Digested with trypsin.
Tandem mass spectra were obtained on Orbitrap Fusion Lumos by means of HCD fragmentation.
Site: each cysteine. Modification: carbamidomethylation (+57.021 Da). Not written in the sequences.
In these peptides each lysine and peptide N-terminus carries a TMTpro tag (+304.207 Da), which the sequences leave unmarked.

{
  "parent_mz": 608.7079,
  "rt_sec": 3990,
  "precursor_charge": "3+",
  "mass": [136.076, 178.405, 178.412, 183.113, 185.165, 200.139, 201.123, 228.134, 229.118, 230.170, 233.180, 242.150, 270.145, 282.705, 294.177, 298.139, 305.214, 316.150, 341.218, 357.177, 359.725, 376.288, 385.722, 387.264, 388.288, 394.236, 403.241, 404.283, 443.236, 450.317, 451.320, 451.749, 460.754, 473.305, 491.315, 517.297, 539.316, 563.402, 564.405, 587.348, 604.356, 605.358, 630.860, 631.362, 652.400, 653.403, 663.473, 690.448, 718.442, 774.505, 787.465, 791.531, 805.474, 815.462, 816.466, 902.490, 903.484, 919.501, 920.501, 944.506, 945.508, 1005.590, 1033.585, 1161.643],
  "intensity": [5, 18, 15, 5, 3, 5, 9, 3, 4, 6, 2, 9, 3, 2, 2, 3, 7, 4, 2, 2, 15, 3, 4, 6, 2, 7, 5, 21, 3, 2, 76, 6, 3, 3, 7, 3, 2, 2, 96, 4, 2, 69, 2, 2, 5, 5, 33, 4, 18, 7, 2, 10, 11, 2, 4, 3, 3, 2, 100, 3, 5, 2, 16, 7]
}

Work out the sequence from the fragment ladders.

The precursor, m/z 608.7079 with charge state 3+, has neutral mass 1823.102 Da.

Take water plus a proton (19.018) as the start and read the y series from the C-terminus:
y1 451.320: +432.302 = K(+304.21)
y2 564.405: +113.085 = L/I
y3 663.473: +99.068 = V
y4 791.531: +128.058 = Q
Whole peptide (MH+) minus the last y ion: 1032.58 = an unresolved gap

b series, N-terminal residue first, counted from a proton (1.007):
b1 404.283: +403.276 = V with the terminal +304.21
b2 491.315: +87.032 = S
b3 605.358: +114.043 = N
b4 718.442: +113.084 = L/I
b5 805.474: +87.032 = S
b6 920.501: +115.027 = D
b7 1033.585: +113.084 = L/I
b8 1161.643: +128.058 = Q
From the end of the b ladder to the whole peptide (MH+, less water): 644.46 = an unresolved gap

It matches VSNLSDLQVIK, which is 1823.101 Da by calculation. These steps cannot tell L from I.

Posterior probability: 0.99
Fragment assignments: 183.113 internal LS-H2O; 200.139 internal NL-CO; 201.123 internal LS; 228.134 internal NL; 229.118 internal DL; 242.150 internal LQ; 282.705 y2^2; 298.139 internal LSD-H2O; 305.214 whole tag; 316.150 internal LSD; 341.218 internal LQV; 357.177 internal DLQ; 376.288 a1; 404.283 b1; 451.320 y1; 473.305 b2-H2O; 491.315 b2; 564.405 y2; 587.348 b3-H2O; 605.358 b3; 663.473 y3; 690.448 a4; 718.442 b4; 774.505 y4-NH3; 787.465 b5-H2O; 791.531 y4; 805.474 b5; 902.490 b6-H2O; 920.501 b6; 1005.590 a7; 1033.585 b7; 1161.643 b8